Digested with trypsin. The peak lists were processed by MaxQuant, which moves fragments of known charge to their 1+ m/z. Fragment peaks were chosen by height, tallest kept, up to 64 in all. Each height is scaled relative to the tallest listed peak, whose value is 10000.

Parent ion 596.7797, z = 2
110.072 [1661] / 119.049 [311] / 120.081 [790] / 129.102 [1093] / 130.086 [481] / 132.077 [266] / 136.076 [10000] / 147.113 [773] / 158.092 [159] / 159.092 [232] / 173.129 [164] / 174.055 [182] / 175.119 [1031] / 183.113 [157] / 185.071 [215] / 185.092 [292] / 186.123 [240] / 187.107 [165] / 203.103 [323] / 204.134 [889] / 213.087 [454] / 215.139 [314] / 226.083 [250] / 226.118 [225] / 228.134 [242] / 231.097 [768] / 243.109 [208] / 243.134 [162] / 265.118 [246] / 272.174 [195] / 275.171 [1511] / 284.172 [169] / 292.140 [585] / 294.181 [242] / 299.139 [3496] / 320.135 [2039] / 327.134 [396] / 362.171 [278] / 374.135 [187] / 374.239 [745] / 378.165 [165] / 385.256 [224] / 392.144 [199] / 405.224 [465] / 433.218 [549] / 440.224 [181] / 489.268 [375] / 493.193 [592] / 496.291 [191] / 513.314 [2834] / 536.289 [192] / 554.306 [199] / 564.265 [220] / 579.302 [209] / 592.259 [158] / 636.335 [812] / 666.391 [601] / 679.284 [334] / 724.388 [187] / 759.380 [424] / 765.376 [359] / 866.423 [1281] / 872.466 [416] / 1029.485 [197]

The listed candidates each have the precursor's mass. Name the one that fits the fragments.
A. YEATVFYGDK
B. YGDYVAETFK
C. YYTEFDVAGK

C, that is, YYTEFDVAGK.

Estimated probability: 99%
Annotated peaks:
120.081  Imm-F
129.102  y1-H2O
130.086  y1-NH3
136.076  Imm-Y
147.113  y1
186.123  y2-H2O
187.107  y2-NH3
203.103  internal TE-CO
204.134  y2
213.087  internal TE-H2O
228.134  internal VAG
231.097  internal TE
265.118  internal YT
275.171  y3
299.139  a2
327.134  b2
362.171  internal FDV
374.135  internal EFD-H2O
374.239  y4
378.165  internal TEF
392.144  internal EFD
489.268  y5
493.193  internal TEFD
636.335  y6
765.376  y7
866.423  y8
1029.485  y9